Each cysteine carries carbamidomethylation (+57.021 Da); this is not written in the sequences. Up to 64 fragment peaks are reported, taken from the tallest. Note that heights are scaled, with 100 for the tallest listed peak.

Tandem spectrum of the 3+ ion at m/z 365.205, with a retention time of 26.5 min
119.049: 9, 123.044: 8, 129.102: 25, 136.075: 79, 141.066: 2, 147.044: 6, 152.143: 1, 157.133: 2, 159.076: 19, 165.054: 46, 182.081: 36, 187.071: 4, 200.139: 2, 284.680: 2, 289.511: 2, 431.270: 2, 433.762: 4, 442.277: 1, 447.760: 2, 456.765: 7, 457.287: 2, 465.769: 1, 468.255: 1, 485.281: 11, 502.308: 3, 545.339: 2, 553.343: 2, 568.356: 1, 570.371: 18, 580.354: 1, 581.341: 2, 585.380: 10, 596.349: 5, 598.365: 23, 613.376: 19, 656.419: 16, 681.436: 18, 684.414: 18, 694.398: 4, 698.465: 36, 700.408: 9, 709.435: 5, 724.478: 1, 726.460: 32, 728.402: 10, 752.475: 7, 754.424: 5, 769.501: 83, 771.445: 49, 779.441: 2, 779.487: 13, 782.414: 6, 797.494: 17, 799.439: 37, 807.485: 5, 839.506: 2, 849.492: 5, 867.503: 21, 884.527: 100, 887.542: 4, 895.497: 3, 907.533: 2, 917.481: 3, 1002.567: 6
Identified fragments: imm. Y = 136.075 | a2 = 159.076 | y1 = 182.081 | b2 = 187.071 | b8-H2O 2+ = 447.760 | b8 2+ = 456.765 | int(KREA) = 485.281 | a6 = 700.408 | b6 = 728.402 | a7 = 771.445 | y6 = 779.441 | b7-NH3 = 782.414 | b7 = 799.439 | b8-NH3 = 895.497 | y7 = 907.533
Proposed sequence: DAKKREALY, 0.95
Monoisotopic mass: 1092.5928 Da
Backbone bonds with an ion: 5 of 8
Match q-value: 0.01
Residues the ladder does not order: D1-A2, K4-E6

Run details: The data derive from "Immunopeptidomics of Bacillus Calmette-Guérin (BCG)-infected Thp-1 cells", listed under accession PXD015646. Sample conditions: organism: Homo sapiens infected with Mycobacterium bovis BCG; strain: THP-1; material: macrophage-like cells (PMA-differentiated); treatment: infection with BCG-GFP; extract: HLA class I-bound peptides (W6/32 immunoprecipitation); fraction: pooled odd HPLC fractions. These peptides were analyzed without prior protease digestion. Source instrument: Orbitrap Fusion Lumos.